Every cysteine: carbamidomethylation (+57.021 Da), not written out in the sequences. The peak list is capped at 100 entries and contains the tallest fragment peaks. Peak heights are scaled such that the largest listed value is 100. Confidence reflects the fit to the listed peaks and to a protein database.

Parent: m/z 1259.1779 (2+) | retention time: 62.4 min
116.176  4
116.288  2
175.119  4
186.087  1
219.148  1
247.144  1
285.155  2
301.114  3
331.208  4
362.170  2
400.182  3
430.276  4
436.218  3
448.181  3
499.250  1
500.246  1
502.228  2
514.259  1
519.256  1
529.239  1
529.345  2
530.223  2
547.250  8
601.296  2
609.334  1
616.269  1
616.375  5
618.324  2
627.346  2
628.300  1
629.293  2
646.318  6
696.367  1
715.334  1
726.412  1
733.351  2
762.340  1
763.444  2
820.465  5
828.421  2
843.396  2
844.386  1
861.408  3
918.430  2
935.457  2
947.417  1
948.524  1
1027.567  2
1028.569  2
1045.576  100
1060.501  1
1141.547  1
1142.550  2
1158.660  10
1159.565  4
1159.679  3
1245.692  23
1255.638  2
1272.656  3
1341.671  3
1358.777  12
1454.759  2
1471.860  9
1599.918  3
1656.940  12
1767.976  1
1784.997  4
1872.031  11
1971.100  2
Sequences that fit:
1. VFDGQVSQGQLLSIPQGFSVVK(+27.99)R (90%)
Modifications: formylation on K22; Chemical formula: C113H181N31O34; Monoisotopic mass: 2516.3387 Da; Precursor error: +1.0 ppm; Backbone bonds with an ion: 20 of 22; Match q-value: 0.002; Neutral mass: 2516.341 Da
Peaks accounted for: 175.119: y1, 186.087: GQ internal, 219.148: a2, 247.144: b2, 285.155: GQV internal, 301.114: DGQ internal, 331.208: y2, 362.170: b3, 400.182: DGQV internal, 430.276: y3, 448.181: FDGQ internal, 519.256: a5, 529.239: b5-H2O, 529.345: y4, 530.223: b5-NH3, 547.250: b5, 616.375: y5, 618.324: a6, 629.293: b6-NH3, 646.318: b6, 715.334: b7-H2O, 733.351: b7, 763.444: y6, 820.465: y7, 843.396: b8-H2O, 844.386: b8-NH3, 861.408: b8, 918.430: b9, 948.524: y8, 1027.567: y9-H2O, 1045.576: y9, 1142.550: b11-NH3, 1158.660: y10, 1159.565: b11, 1245.692: y11, 1255.638: b12-NH3, 1272.656: b12, 1341.671: b13-H2O, 1358.777: y12, 1454.759: b14-H2O, 1471.860: y13, 1599.918: y14, 1656.940: y15, 1767.976: y16-NH3, 1784.997: y16, 1872.031: y17, 1971.100: y18

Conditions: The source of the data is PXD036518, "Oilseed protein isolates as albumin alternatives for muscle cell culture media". Experimental condition: organism: Brassica napus; material: rapeseed protein isolate; extract: alkaline extraction, acid precipitation, soluble at pH 7.2, ultrafiltration 3 kDa. Protease: trypsin. Spectra from Orbitrap Exploris 480, fragmentation method HCD.